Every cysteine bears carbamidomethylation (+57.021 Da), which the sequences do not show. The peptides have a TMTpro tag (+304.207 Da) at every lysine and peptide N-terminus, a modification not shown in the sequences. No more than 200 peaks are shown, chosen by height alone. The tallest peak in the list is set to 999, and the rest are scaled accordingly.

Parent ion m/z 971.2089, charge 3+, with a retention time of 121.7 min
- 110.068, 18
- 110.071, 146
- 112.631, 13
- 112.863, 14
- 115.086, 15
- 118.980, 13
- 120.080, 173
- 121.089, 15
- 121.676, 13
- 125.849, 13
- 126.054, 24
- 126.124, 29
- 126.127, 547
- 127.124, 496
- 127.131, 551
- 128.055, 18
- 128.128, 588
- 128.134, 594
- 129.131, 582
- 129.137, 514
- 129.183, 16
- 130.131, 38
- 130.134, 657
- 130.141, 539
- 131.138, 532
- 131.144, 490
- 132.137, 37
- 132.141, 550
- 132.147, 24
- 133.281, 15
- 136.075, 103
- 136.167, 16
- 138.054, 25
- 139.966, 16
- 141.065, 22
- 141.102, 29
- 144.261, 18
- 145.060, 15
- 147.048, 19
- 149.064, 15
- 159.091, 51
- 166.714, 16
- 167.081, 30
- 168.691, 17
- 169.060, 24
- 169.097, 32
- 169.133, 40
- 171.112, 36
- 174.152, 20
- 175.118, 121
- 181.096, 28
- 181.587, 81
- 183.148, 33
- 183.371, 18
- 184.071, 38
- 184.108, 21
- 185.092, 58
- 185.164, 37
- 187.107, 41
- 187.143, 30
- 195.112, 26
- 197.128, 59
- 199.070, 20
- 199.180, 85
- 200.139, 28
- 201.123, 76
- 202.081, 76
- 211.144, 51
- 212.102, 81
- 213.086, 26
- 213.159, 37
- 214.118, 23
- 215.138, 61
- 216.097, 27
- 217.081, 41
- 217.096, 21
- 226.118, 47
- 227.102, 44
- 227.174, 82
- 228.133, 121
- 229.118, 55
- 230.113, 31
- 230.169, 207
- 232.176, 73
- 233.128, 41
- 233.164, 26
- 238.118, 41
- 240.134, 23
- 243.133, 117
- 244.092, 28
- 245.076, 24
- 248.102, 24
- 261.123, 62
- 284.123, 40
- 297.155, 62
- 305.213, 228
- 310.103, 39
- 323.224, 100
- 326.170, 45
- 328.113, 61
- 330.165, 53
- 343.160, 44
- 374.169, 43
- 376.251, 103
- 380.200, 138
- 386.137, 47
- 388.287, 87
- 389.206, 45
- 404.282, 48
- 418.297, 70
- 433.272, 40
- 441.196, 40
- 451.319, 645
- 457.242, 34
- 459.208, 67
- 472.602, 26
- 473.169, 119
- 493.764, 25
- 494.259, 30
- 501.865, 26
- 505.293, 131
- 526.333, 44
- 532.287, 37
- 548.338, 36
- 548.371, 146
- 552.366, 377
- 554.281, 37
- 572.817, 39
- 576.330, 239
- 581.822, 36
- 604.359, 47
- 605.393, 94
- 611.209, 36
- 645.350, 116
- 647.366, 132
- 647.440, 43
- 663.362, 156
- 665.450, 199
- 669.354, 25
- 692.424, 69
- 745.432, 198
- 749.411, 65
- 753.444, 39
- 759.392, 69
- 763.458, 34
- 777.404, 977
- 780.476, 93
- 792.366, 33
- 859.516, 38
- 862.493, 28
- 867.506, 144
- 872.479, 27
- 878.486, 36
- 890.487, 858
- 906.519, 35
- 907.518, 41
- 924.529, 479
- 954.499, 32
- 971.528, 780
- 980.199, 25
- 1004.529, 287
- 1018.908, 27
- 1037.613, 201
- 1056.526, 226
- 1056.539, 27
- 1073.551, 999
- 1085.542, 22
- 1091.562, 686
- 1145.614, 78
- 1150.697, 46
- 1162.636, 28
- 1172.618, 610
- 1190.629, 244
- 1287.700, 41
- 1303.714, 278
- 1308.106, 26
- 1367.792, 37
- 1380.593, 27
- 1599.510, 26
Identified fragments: 451.319 y1, 552.366 y2, 665.450 y3, 780.476 y4, 867.506 y5, 924.529 y6, 1037.613 y7, 1150.697 y8, 376.251 b1, 505.293 b2, 576.330 b3, 663.362 b4, 777.404 b5, 890.487 b6, 1004.529 b7, 1091.562 b8, 1190.629 b9, 1303.714 b10, 647.440 y3-H2O, 906.519 y6-H2O, 645.350 b4-H2O, 759.392 b5-H2O, 872.479 b6-H2O, 1073.551 b8-H2O, 1172.618 b9-H2O, 548.338 a3, 749.411 a5, 862.493 a6, 1162.636 a9, 145.060 int GS, 169.097 int SV-H2O, 171.112 int IG, 184.071 int SN-H2O, 185.164 int VI-CO, 187.107 int SV, 187.143 int LT-CO, 197.128 int LT-H2O, 199.070 int TD-H2O, 199.180 int II-CO, 200.139 int NI-CO, 201.123 int DI-CO, 202.081 int SN, 213.159 int VI, 215.138 int LT, 217.081 int TD, 227.174 int II, 228.133 int NI, 229.118 int DI, 243.133 int IE, 330.165 int TDI, 459.208 int IETD, 305.213 intact tag, 126.124 reporter ion, 126.127 reporter ion, 127.124 reporter ion, 127.131 reporter ion, 128.128 reporter ion, 128.134 reporter ion, 129.131 reporter ion, 129.137 reporter ion, 130.131 reporter ion, 130.134 reporter ion, 130.141 reporter ion, 131.138 reporter ion, 131.144 reporter ion, 132.137 reporter ion, 132.141 reporter ion, 132.147 reporter ion
Putative IDs:
1) AEASNINSVIIETDIIGSDLTK (high, 99%)
Calculated monoisotopic mass: 2910.6047 Da; Intensity explained: 73%; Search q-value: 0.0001; Species: Mus musculus; Precursor neutral mass: 2910.605 Da

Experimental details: Species sampled: Mus musculus. The sample: material: chondrocytes; extract: total protein (unenriched); fraction: 11. Proteins were cut into peptides with trypsin. Acquisition was done on Orbitrap Fusion Lumos.